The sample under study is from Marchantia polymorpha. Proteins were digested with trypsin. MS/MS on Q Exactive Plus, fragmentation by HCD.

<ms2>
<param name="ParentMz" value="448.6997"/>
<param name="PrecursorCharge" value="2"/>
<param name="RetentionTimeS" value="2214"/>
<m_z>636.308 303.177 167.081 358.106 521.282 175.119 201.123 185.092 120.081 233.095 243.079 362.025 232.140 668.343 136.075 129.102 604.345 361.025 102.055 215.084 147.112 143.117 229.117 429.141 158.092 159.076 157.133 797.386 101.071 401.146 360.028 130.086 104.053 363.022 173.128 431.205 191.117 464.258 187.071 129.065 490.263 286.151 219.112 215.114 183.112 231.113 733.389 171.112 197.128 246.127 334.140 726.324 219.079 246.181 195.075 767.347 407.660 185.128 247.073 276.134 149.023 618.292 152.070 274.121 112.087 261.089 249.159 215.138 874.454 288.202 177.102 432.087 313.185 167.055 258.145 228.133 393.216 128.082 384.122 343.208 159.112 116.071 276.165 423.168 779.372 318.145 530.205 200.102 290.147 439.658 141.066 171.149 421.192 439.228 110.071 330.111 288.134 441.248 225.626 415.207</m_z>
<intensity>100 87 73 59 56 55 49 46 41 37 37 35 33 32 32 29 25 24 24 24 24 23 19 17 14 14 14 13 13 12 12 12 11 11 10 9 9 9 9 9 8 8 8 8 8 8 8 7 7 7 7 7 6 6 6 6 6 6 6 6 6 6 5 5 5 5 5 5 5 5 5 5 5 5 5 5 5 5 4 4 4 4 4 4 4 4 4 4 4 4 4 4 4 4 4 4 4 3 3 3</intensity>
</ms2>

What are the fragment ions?
636.31 y6, 303.18 y3, 358.11 b3-H2O, 521.28 y5, 175.12 y1, 120.08 Imm-F, 233.10 a2, 243.08 b2-H2O, 232.14 y2, 102.06 a1, 429.14 b4-H2O, 158.09 y1-NH3, 159.08 internal DA-CO, 101.07 internal AG-CO, 104.05 Imm-M, 191.12 internal AF-CO, 187.07 internal DA, 129.07 internal AG, 286.15 y3-NH3, 219.11 internal AF, 215.11 y2-NH3, 334.14 internal DAF, 219.08 internal MD-CO, 767.35 y7, 247.07 internal MD, 276.13 internal FAG, 618.29 y6-H2O, 112.09 Imm-R-NH3, 261.09 b2, 290.15 internal AFA, 225.63 y4 2+

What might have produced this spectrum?
EMDAFAGR (firm)

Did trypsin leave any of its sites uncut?
None were missed.